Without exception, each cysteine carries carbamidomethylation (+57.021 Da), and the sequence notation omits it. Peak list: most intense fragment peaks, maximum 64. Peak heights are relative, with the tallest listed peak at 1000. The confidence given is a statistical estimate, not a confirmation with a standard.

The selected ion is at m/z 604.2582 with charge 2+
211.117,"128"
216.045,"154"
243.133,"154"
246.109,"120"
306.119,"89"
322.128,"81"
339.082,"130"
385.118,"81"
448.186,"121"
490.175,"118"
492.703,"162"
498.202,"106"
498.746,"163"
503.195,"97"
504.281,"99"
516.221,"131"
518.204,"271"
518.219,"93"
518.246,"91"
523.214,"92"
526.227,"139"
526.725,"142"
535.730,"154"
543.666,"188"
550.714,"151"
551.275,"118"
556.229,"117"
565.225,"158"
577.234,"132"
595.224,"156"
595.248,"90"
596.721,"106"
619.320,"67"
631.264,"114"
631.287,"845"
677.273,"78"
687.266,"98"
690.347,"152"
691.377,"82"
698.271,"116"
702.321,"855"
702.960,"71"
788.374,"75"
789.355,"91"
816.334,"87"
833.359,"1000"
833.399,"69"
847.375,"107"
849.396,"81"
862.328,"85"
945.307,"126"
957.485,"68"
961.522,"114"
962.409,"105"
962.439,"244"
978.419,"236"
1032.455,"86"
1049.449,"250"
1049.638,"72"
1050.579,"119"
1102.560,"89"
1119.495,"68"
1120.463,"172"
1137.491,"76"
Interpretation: ASSEMALY[Phospho]QK
Assignment confidence: 99%
Next best: none in contention
Chemical formula: C48H79N12O20PS
Monoisotopic mass: 1206.4992 Da
Error: +2.2 ppm
Intensity explained: 39%
Bond coverage: 6 of 9
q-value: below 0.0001
Protein match: Mitochondrial inner membrane protein OXA1L (OXA1L, Q15070)
Protein's organism: Homo sapiens
Neutral mass: 1206.502 Da
Marked peaks: b3 246.109, y8-H2O++ 516.221, y3 518.204, b6 577.234, parent-H2O++ 595.248, y4 631.287, y5 702.321, y6-NH3 816.334, y6 833.359, y7 962.409, y8 1049.449

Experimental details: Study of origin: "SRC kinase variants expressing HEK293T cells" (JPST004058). The specimen is from Homo sapiens. Sample conditions: strain: HEK293T; material: cell lysate; extract: TiO2 phosphopeptide enrichment. Proteins were subjected to digestion with trypsin.